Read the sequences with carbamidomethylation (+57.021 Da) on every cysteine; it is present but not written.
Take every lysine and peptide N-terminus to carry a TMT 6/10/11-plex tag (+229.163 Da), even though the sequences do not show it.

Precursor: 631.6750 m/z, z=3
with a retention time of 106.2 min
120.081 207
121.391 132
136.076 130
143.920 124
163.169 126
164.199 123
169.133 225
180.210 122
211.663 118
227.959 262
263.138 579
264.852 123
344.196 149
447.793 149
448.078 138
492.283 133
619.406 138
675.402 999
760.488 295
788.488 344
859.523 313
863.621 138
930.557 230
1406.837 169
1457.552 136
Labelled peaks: [(263.14, "y_2"), (675.40, "b_5"), (788.49, "b_6"), (859.52, "b_7"), (930.56, "b_8"), (760.49, "a_6"), (344.20, "internal PVF"), (120.08, "imm(F)")]
Rank 1: LAFGGIAAPVFGDANPF
Probability: 90%
Modified residues: only the fixed ones
Theoretical neutral mass: 1892.0035 Da
Cleavages seen: 5 of 16
From protein: E3 SUMO-protein ligase RanBP2 (Nup358, A0A0B4K7J2)
Residues the ladder does not order: L1-G5, P9-N15, P16-F17

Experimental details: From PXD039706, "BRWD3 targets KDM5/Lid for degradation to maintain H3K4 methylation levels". Source species: Drosophila melanogaster. Sample details: material: embryos; time: 18-24 h after egg laying; extract: anti-HA immunoprecipitation; mixed conditions: BRWD3-HA IP and Oregon-R control IP, 3 replicates each. The peptides result from digestion with trypsin. Run on Orbitrap Fusion, fragmented with HCD.